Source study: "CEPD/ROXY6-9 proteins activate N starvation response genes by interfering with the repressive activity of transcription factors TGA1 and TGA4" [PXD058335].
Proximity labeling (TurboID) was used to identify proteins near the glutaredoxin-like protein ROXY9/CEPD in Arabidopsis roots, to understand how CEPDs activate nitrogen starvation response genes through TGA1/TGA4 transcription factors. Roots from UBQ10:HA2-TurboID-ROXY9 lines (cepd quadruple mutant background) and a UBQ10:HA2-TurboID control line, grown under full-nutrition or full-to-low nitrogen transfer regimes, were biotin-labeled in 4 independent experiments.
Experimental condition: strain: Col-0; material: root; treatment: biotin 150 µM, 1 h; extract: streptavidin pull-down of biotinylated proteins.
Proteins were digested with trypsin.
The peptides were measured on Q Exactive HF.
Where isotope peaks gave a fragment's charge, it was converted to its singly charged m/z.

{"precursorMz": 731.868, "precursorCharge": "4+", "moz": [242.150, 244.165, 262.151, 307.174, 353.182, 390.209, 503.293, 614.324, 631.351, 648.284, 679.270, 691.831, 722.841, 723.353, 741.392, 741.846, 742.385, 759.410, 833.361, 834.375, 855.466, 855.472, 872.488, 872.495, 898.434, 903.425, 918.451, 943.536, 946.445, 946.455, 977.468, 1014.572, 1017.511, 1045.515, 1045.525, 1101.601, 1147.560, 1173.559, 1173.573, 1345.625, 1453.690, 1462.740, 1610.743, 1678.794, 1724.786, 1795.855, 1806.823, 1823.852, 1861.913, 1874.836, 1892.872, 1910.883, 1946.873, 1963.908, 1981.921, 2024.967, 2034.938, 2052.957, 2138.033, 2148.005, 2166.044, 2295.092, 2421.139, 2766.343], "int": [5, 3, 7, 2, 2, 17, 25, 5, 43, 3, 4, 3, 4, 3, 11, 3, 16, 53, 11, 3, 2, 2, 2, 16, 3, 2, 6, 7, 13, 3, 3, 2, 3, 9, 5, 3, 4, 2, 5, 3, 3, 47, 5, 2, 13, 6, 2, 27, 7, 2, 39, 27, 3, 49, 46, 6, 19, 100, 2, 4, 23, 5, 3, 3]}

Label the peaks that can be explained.
- y2+, 262.151
- y3+, 390.209
- y4+, 503.293
- y5+, 631.351
- y6+, 759.410
- y7+, 872.495
- y8+, 943.536
- y9+, 1014.572
- y10+, 1101.601
- b6+, 648.284
- b8+, 833.361
- b9+, 946.445
- b10+, 1045.515
- b11+, 1173.573
- b13+, 1345.625
- b14++, 741.846
- b15+, 1610.743
- b17+, 1724.786
- b18+, 1823.852
- b19+, 1910.883
- b20+, 1981.921
- b21+, 2052.957
- b22+, 2166.044
- b23++, 1147.560
- y5-NH3+, 614.324
- y5-H2O++, 307.174
- y6-NH3+, 742.385
- y7-NH3+, 855.466
- y18-H2O+, 1861.913
- b18-NH3+, 1806.823
- b18-H2O++, 903.425
- b19-H2O+, 1892.872
- b20-H2O+, 1963.908
- b21-H2O+, 2034.938
- a9+, 918.451
- a18+, 1795.855
- a21+, 2024.967
- int. QI, 242.150

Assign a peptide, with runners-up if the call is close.
#1 SATNHHGQIVQGN[+0.9840]HQGGVSAALQQIQSR: 95%

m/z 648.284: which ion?
At m/z 648.284: b6+, corresponding to the first 6 residues (SATNHH), charge 1+.

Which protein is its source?
Transcriptional corepressor LEUNIG_HOMOLOG (LUH, O48847), residues 168 to 195; the same sequence is also encoded elsewhere (other genes: 3).

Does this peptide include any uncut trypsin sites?
Zero missed sites.